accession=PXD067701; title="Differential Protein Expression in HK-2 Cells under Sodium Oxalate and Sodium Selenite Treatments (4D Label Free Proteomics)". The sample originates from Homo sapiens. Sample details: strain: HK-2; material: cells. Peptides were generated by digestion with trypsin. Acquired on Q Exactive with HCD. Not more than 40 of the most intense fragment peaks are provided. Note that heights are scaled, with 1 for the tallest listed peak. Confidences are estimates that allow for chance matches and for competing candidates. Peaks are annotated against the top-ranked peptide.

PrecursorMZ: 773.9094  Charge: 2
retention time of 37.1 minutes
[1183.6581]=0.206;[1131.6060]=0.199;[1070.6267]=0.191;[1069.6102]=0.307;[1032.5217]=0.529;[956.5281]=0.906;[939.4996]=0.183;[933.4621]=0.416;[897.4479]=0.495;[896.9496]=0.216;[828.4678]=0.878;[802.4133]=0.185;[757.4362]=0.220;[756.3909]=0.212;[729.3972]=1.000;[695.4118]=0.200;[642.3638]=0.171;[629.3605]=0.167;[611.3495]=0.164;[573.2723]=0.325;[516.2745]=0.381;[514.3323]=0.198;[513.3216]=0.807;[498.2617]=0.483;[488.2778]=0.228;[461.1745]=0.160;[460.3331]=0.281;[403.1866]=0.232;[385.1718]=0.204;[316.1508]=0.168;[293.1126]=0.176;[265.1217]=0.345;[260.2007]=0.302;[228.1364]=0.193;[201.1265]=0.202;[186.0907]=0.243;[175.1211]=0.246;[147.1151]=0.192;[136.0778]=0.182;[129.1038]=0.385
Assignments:
y1 +R 175.1211
y4 +PQI 513.3216
y5 +E 642.3638
y6 +S 729.3972
y7 +V 828.4678
y8 +Q 956.5281
y9 +L 1069.6102
y10 +N 1183.6581
y8-NH3 939.4996
b4-NH3 461.1745
b5-H2O 573.2723
a2 265.1217
internal AN 186.0907
internal NL 228.1364
imm. Y 136.0778
Assignment: EYANLQVSEPQIR
Est. probability: 99%
Other contenders: none close
Calculated mass: 1545.7787 Da | Error: +16.5 ppm | Explained intensity: 48% | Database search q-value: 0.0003 | Protein: Protein O-glucosyltransferase 2 (POGLUT2, Q6UW63) | Organism: Homo sapiens | Observed mass: 1545.804 Da | Termini: one end was not made by the enzyme | Order not shown by the fragments: E1-A3, P10-I12